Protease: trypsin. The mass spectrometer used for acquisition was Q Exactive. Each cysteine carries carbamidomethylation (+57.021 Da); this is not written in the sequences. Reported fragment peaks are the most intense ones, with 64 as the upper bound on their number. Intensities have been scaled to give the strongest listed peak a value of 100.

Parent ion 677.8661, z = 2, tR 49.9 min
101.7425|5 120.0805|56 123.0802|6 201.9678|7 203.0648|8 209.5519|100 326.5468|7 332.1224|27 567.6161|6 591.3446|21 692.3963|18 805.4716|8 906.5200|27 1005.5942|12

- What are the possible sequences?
  - DSFVTITPSFIK (almost certain, 99%)

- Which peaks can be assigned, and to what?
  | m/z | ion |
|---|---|
| 120.0805 | imm F |
| 332.1224 | b3-H2O |
| 906.5200 | y8 |
| 591.3446 | y5 |
| 692.3963 | y6 |
| 1005.5942 | y9 |
| 203.0648 | b2 |
| 805.4716 | y7 |

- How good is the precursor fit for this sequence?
  Error -0.3 ppm vs. calculated m/z 677.8663.